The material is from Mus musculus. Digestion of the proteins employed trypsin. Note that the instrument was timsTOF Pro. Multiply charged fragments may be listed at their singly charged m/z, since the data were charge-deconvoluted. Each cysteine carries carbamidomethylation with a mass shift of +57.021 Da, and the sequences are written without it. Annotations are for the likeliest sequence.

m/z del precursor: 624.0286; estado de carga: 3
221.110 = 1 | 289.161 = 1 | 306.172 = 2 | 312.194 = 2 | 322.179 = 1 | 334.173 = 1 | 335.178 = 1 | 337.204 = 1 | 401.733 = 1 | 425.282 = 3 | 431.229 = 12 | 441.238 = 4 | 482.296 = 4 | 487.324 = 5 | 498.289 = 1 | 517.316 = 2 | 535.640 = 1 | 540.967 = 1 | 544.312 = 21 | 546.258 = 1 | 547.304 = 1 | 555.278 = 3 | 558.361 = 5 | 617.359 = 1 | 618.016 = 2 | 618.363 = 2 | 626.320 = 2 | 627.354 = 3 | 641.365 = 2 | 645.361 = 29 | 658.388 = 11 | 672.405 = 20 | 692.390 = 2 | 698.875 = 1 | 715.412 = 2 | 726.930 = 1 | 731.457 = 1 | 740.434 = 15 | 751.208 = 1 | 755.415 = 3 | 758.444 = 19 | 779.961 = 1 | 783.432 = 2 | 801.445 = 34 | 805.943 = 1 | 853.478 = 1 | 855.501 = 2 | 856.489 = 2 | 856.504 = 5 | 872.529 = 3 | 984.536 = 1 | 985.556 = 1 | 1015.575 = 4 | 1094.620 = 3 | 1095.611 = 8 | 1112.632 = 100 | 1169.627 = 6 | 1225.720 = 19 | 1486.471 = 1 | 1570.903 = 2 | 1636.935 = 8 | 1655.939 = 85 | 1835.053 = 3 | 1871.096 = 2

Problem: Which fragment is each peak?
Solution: y4 487.324, y5 +A 558.361, y6 +N 672.405, y7 +E 801.445, y8 +K(hib) 1015.575, y9 +P 1112.632, y10 +I 1225.720, y14 1655.939, b3 +LTP 312.194, b4 +I 425.282, b5 +G 482.296, b6 +Y 645.361, b7 +I 758.444, b8 +P 855.501, b12²⁺ 692.390, b14²⁺ +LN 805.943, y7-H2O 783.432, y9-H2O 1094.620, y9-NH3 1095.611, b6-H2O 627.354, b7-H2O 740.434, b15-H2O²⁺ 853.478, precursor-H2O³⁺ 618.016, precursor-NH3³⁺ 618.363, internal PIGY 431.229, internal PK(hib)E 441.238, internal PIGYI 544.312, internal PK(hib)EN 555.278, internal PIGYIP 641.365

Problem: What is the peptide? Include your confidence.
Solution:
1. LTPIGYIPK(hib)ENALNLK (prob. 0.90)

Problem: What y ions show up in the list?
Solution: y4, y5, y6, y7, y8, y9, y10 and y14.

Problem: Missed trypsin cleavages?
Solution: None.